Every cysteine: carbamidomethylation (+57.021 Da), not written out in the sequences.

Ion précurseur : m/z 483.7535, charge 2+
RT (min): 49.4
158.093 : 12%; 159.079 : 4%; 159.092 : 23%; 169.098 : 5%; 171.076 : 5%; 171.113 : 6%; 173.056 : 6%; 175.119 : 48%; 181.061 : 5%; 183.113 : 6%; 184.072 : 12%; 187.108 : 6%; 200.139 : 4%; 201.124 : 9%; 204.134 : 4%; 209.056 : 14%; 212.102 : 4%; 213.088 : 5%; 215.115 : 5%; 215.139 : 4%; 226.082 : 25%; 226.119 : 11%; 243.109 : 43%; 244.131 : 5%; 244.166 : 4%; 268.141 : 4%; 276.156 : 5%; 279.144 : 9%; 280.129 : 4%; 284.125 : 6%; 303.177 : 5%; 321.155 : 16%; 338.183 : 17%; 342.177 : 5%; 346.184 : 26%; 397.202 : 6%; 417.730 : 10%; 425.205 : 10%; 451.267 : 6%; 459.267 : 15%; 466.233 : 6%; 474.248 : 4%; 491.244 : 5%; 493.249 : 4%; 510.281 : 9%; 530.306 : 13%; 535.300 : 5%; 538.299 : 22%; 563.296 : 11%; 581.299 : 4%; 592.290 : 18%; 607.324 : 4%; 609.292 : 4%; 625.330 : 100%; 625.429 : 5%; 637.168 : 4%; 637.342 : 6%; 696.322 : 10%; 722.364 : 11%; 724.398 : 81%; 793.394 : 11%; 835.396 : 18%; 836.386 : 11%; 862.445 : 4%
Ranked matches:
* NQVSSIYR - 0.99
Calculated mass: 965.4930 Da
Mass error: -0.6 ppm
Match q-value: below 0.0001
Protein match: Transcriptional regulator, LuxR family (SPOA0102, Q5LLC6)
Location: 289-296
Organism: Ruegeria pomeroyi
Observed mass: 965.492 Da
Fragment ions:
158.093 : 12% [y1-NH3]; 159.079 : 4% [?]; 159.092 : 23% [?]; 169.098 : 5% [int VS-H2O]; 171.076 : 5% [?]; 171.113 : 6% [?]; 173.056 : 6% [?]; 175.119 : 48% [y1]; 181.061 : 5% [?]; 183.113 : 6% [int SI-H2O]; 184.072 : 12% [?]; 187.108 : 6% [int VS]; 200.139 : 4% [?]; 201.124 : 9% [int SI]; 204.134 : 4% [?]; 209.056 : 14% [?]; 212.102 : 4% [?]; 213.088 : 5% [?]; 215.115 : 5% [a2]; 215.139 : 4% [?]; 226.082 : 25% [b2-NH3]; 226.119 : 11% [?]; 243.109 : 43% [b2]; 244.131 : 5% [?]; 244.166 : 4% [?]; 268.141 : 4% [?]; 276.156 : 5% [?]; 279.144 : 9% [?]; 280.129 : 4% [?]; 284.125 : 6% [?]; 303.177 : 5% [?]; 321.155 : 16% [y2-NH3]; 338.183 : 17% [y2]; 342.177 : 5% [b3]; 346.184 : 26% [?]; 397.202 : 6% [?]; 417.730 : 10% [y7-H2O(2+)]; 425.205 : 10% [?]; 451.267 : 6% [y3]; 459.267 : 15% [?]; 466.233 : 6% [?]; 474.248 : 4% [?]; 491.244 : 5% [?]; 493.249 : 4% [?]; 510.281 : 9% [?]; 530.306 : 13% [?]; 535.300 : 5% [?]; 538.299 : 22% [y4]; 563.296 : 11% [?]; 581.299 : 4% [?]; 592.290 : 18% [?]; 607.324 : 4% [y5-H2O]; 609.292 : 4% [?]; 625.330 : 100% [y5]; 625.429 : 5% [?]; 637.168 : 4% [?]; 637.342 : 6% [?]; 696.322 : 10% [?]; 722.364 : 11% [?]; 724.398 : 81% [y6]; 793.394 : 11% [?]; 835.396 : 18% [?]; 836.386 : 11% [?]; 862.445 : 4% [?]

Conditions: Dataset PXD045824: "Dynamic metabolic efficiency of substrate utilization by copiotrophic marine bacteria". The study's record names Alteromonas macleodii and Ruegeria pomeroyi DSS-3. Sample details: strain: DSS-3; material: cells; medium: acetate. Enzyme: trypsin. Note that the instrument was Orbitrap Fusion.